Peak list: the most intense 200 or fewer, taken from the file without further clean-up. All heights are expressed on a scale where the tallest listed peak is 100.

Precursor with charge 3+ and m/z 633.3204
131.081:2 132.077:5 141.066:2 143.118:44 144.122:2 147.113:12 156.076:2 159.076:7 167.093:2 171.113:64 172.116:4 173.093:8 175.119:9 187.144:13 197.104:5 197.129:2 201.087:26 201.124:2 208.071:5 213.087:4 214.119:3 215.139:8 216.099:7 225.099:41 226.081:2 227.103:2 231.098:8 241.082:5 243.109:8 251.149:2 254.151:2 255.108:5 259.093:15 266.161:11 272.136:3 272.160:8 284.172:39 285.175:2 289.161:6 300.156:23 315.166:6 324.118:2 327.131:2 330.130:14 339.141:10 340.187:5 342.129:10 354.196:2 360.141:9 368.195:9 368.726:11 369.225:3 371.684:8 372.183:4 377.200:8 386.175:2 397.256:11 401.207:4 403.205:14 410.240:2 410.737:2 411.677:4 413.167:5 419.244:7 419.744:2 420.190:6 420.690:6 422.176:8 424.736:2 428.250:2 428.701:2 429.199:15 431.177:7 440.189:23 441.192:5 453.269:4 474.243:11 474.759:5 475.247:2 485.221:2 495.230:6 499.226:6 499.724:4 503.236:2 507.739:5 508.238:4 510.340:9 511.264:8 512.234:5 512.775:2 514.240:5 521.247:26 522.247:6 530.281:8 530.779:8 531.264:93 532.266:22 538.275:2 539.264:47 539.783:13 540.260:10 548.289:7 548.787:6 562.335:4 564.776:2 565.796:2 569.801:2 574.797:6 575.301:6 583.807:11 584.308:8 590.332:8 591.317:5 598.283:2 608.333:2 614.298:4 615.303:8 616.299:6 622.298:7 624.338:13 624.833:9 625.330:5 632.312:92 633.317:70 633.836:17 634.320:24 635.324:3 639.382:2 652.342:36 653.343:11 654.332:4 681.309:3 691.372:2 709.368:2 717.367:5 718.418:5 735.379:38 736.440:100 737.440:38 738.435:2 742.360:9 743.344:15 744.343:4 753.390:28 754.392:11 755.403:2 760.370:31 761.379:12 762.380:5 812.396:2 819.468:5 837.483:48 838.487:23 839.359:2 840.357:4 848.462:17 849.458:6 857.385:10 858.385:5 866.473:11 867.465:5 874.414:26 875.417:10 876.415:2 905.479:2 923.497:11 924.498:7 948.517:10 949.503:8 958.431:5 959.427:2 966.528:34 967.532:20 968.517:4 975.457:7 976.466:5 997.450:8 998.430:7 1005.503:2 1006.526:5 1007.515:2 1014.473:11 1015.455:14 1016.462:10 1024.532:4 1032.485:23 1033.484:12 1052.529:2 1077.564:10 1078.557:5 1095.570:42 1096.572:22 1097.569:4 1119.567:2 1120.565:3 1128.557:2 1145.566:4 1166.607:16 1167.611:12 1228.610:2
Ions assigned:
- y1, 175.119
- y2, 289.161
- y3, 403.205
- y4, 474.243
- y5, 531.264
- y7, 760.370
- y8, 874.414
- y9, 975.457
- y10, 1032.485
- y11, 1145.566
- b2, 225.099
- b3, 339.141
- b4, 440.189
- b5, 539.264
- b6, 652.342
- b7, 753.390
- b7++, 377.200
- b8, 866.473
- b9, 923.497
- b10++, 512.775
- b11++, 569.801
- y2-NH3, 272.136
- y3-NH3, 386.175
- y5-NH3, 514.240
- y6-H2O, 614.298
- y7-H2O, 742.360
- y7-NH3, 743.344
- y7-H2O++, 371.684
- y8-NH3, 857.385
- y8-H2O++, 428.701
- y8-NH3++, 429.199
- y9-NH3, 958.431
- y10-H2O, 1014.473
- y10-NH3, 1015.455
- y10-H2O++, 507.739
- y11-NH3++, 564.776
- y12-H2O, 1228.610
- b4-H2O, 422.176
- b5-H2O, 521.247
- b7-H2O, 735.379
- b7-H2O++, 368.195
- b8-H2O, 848.462
- b8-H2O++, 424.736
- b9-H2O, 905.479
- b10-H2O, 1006.526
- b10-NH3, 1007.515
- a2, 197.104
- a5, 511.264
- a6, 624.338
- a8, 838.487
- precursor+++, 633.317
- GT-CO internal, 131.081
- GT-H2O internal, 141.066
- GT internal, 159.076
- IT-CO internal, 187.144
- IT-H2O internal, 197.129
- TV internal, 201.124
- IT internal, 215.139
- NT internal, 216.099
- NQ internal, 243.109
- TLG-H2O internal, 254.151
- TLG internal, 272.160
- NTV internal, 315.166
- NTVI internal, 428.250
- y7-H2O++ M+1, 372.183
- b4 M+1, 441.192
- y4 M+1, 475.247
- y10-H2O++ M+1, 508.238
- b5-H2O M+1, 522.247
- y5 M+1, 532.266
- b5 M+1, 540.260
- b6 M+1, 653.343
- y7-NH3 M+1, 744.343
- b7 M+1, 754.392
- b7 M+2, 755.403
- y7 M+1, 761.379
- y7 M+2, 762.380
- b8-H2O M+1, 849.458
- y8-NH3 M+1, 858.385
- b8 M+1, 867.465
- y8 M+1, 875.417
- y8 M+2, 876.415
- b9 M+1, 924.498
- y9-NH3 M+1, 959.427
- y9 M+1, 976.466
- y10-NH3 M+1, 1016.462
- y10 M+1, 1033.484
Peptide call: SHNTVITLGTNQTGANNR (99%)
Modified residues: none; Calculated mass: 1896.9402 Da; Cleavages seen: 15 of 17; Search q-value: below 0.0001; Taxon: Photorhabdus laumondii; Order not shown by the fragments: S1-H2, Q12-T13
Another precursor seems to contribute: VAEETPELIHK, 2+, precursor 633.34. Ions: y1 147.113, b2 171.113, y2 284.172, b3 300.156, y3 397.256, y4 510.340, y5 639.382, y6 736.440, y7 837.483, y8 966.528, y9 1095.570, b10 1119.567, y10 1166.607

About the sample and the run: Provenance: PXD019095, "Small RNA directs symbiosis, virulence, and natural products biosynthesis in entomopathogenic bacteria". Source species: Photorhabdus laumondii. Enzyme: trypsin. The experiment used Q Exactive as its mass spectrometer.